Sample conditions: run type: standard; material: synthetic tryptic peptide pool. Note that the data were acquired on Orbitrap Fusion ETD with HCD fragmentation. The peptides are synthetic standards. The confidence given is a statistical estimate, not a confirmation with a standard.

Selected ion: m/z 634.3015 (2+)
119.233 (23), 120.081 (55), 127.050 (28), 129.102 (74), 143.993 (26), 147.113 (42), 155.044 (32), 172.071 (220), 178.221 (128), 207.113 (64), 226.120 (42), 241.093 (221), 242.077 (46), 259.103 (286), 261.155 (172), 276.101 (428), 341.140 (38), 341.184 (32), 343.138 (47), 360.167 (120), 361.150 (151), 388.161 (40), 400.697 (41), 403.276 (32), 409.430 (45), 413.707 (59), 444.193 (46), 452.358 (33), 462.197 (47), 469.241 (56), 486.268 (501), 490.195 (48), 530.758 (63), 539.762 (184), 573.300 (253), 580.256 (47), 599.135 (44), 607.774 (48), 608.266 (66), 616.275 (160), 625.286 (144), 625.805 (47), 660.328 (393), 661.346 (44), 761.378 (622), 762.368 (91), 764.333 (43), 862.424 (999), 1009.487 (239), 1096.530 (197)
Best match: GNSFTTSSPQNK
Confidence: firm
Error: +3.5 ppm; Explained intensity: 73%; Bond coverage: 9 of 11; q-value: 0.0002; Precursor neutral mass: 1266.588 Da; Specificity: one end was not made by the enzyme; Order not fixed by the main ion series: G1-N2, P9-Q10
Peak labels: y1 (147.113); y2 (261.155); y4 (486.268); y5 (573.300); y6 (660.328); y7 (761.378); y8 (862.424); y9 (1009.487); y10 (1096.530); b2 (172.071); b3 (259.103); b6 (608.266); y1-18 (129.102); y4-17 (469.241); y10-18^2 (539.762); b2-17 (155.044); b3-18 (241.093); b3-17 (242.077); b4-18 (388.161); b5-17 (490.195); precursor-18^2 (625.286); internal PQ (226.120); F immonium (120.081); y7 iso1 (762.368)